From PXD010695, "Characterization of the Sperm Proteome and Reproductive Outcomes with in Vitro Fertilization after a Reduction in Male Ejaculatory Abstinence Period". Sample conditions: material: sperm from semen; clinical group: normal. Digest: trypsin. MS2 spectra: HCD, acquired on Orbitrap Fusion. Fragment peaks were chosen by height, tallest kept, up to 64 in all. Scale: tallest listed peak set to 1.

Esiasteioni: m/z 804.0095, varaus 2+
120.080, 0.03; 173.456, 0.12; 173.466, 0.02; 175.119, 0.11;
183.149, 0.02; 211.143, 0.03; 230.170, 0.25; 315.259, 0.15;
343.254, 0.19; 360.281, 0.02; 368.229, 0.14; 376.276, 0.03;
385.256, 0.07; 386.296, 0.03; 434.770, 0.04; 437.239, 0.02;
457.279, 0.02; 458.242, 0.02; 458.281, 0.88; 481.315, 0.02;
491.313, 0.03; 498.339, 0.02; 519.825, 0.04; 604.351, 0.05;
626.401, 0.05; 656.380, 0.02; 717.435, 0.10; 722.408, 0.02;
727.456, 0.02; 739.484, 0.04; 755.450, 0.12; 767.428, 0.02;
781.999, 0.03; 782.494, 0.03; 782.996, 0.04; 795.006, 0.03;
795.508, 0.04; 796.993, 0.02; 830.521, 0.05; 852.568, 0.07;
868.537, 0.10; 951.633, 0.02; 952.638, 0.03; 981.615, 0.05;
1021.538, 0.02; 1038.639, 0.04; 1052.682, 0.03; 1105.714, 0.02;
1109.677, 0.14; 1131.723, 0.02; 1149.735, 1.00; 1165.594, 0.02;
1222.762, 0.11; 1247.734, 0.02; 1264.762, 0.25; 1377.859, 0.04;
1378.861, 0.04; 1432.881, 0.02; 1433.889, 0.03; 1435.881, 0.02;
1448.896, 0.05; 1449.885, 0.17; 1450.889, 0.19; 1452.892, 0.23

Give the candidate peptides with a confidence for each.
(+229.16)-IDPTVLLGALPLR, high, 99%

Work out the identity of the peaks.
175.119 (y(1)), 183.149 (int. LP-CO), 211.143 (int. LP), 230.170 (whole tag), 315.259 (a(1)), 343.254 (b(1)), 368.229 (y(3)-NH3), 385.256 (y(3)), 458.281 (b(2)), 481.315 (y(4)-NH3), 498.339 (y(4)), 626.401 (y(6)), 656.380 (b(4)), 727.456 (a(5)), 739.484 (y(7)), 755.450 (b(5)), 795.006 (precursor-H2O++), 795.508 (precursor-H2O++ 13C), 852.568 (y(8)), 868.537 (b(6)), 951.633 (y(9)), 952.638 (y(9) 13C), 981.615 (b(7)), 1038.639 (b(8)), 1052.682 (y(10)), 1109.677 (b(9)), 1131.723 (y(11)-H2O), 1149.735 (y(11)), 1222.762 (b(10)), 1247.734 (y(12)-NH3), 1264.762 (y(12))